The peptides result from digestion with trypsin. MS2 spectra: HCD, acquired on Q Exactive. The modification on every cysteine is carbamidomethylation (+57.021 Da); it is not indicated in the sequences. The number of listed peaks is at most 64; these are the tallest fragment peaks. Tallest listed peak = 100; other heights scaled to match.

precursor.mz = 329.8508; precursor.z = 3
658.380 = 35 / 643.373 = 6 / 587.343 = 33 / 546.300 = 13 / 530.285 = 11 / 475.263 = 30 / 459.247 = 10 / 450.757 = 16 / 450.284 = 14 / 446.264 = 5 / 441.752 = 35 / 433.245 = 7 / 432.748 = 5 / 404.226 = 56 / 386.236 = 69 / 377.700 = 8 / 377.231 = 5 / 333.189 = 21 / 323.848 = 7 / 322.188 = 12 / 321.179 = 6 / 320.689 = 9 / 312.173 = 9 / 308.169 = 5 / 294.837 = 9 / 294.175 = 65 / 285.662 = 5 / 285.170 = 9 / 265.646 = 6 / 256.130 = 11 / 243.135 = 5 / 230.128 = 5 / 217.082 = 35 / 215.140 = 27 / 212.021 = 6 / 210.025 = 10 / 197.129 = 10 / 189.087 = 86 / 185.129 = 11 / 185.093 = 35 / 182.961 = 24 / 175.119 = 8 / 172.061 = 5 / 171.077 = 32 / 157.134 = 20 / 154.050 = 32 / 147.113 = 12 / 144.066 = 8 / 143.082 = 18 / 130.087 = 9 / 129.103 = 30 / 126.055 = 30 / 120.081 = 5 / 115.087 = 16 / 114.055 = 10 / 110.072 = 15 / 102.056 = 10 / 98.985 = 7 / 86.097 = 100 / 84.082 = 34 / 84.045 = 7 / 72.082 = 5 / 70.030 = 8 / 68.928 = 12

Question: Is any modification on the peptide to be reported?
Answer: Nope.

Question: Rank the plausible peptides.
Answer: SEIAHRFK 98%

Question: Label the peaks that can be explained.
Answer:
84.05	immonium E-H2O
84.08	immonium K-NH3
86.10	immonium L/I
102.06	immonium E
110.07	immonium H
120.08	immonium F
129.10	y1-H2O
130.09	y1-NH3
147.11	y1
157.13	internal IA-CO
185.13	internal IA
189.09	a2
215.14	internal EI-CO
217.08	b2
243.14	internal EI
285.66	y4-NH3 2+
294.18	y4 2+
321.18	y5-NH3 2+
322.19	internal IAH
323.85	p-H2O 3+
386.24	y6 2+
441.75	y7-H2O 2+
450.28	y3
450.76	y7 2+
587.34	y4
658.38	y5

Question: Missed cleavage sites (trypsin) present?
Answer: Cleavage was missed after R6, for a total of 1.

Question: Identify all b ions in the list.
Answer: b2.